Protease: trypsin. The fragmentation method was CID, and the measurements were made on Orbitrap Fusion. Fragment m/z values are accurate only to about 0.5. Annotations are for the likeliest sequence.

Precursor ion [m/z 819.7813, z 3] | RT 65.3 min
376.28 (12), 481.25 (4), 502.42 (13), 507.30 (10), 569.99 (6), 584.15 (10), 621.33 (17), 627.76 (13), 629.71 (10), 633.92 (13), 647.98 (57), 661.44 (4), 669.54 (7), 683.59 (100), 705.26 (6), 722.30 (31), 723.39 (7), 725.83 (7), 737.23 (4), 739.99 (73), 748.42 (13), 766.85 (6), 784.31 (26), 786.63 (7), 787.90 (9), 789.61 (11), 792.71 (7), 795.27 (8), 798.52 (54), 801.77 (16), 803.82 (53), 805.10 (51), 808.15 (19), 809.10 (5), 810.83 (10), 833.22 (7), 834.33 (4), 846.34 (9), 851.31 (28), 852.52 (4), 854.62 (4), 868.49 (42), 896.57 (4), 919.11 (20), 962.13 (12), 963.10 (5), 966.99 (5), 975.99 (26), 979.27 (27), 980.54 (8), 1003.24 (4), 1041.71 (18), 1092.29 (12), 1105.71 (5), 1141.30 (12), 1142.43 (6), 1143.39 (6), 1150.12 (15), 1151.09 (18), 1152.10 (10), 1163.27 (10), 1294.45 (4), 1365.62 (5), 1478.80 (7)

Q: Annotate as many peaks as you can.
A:
y1 +K[TMT6plex]	376.28
y2 +M	507.30
y3 +N	621.33
y4 +T	722.30
y5 +E	851.31
y6 +Q	979.27
y7 +L	1092.29
b5²⁺	502.42
b6²⁺ +Y	584.15
b7 +Q	1294.45
b7²⁺	647.98
b8 +A	1365.62
b8²⁺	683.59
b9 +L	1478.80
b9²⁺	739.99
b10²⁺ +Q	803.82
b11²⁺ +E	868.49
b12²⁺ +T	919.11
b13²⁺ +N	975.99
b14²⁺ +M	1041.71
y4-NH3	705.26
b13-H2O²⁺	966.99
y4 13C	723.39

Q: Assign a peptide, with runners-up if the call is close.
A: [TMT6plex]-GK[TMT6plex]ETEYQALQETNMK[TMT6plex]
Chance of being right: 99%

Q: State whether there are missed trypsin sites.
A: 1 skipped, after K2.

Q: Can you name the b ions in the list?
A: b5, b6, b7, b8, b9, b10, b11, b12, b13 and b14.

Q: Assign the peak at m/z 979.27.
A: m/z 979.27 = y6; the last 6 residues (QETNMK), charge 1+.

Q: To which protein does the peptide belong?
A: Thyroid receptor-interacting protein 11 (TRIP11, Q15643), residues 1474 to 1488.